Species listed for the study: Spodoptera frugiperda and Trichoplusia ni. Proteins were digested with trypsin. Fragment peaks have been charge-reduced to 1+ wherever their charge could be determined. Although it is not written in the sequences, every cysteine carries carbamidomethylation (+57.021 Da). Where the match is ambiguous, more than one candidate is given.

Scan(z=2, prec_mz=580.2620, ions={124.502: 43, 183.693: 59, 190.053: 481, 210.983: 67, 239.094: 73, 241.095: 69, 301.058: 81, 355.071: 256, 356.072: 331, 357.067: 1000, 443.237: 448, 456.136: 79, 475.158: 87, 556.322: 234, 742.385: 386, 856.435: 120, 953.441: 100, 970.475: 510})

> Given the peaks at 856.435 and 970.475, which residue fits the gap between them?
Here the gap is 114.040, a match for asparagine (N) with its residue mass of 114.043.

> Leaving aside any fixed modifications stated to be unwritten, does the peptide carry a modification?
Yes, the following: acetylation on the N-terminus and oxidation on M1.

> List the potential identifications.
[Acetyl]-M[Oxidation]NNGEIGGGPR
ID confidence: 99%

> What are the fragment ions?
y5	443.237
y6	556.322
y8	742.385
y9	856.435
y10	970.475
b1	190.053
b4	475.158
y10-NH3	953.441

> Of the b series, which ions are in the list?
b1 and b4.